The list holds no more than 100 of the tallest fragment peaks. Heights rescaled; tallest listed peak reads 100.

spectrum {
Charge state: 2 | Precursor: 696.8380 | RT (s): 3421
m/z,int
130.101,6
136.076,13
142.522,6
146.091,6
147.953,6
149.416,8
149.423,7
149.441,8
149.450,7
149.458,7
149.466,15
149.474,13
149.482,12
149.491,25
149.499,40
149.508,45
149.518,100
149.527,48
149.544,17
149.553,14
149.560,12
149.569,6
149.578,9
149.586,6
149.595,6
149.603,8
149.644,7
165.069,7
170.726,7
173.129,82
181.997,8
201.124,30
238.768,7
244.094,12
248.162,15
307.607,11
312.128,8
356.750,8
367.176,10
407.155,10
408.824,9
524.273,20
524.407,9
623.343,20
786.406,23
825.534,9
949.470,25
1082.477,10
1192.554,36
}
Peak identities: 136.076 = imm. Y; 173.129 = a2; 201.124 = b2; 248.162 = y2; 407.155 = internal-NEY; 524.273 = y4; 623.343 = y5; 786.406 = y6; 949.470 = y7; 1192.554 = y9
First choice: SINEYYVFETK
Estimated confidence: 99%
Runners-up: none
Mods: none
Monoisotopic mass: 1391.6609 Da
Share of listed intensity explained: 33%
Bonds covered: 6 of 10
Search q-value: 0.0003
Source protein: Uncharacterized protein (PBANKA_1425900, A0A509ARH9)
Protein positions: 61-71
Taxon: Plasmodium berghei

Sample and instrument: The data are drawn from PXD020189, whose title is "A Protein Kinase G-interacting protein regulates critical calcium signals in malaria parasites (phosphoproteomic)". The sample comes from Plasmodium berghei ANKA. Conditions of this sample: strain: ANKA. Enzyme used for proteolysis: trypsin. The data come from Orbitrap Fusion Lumos.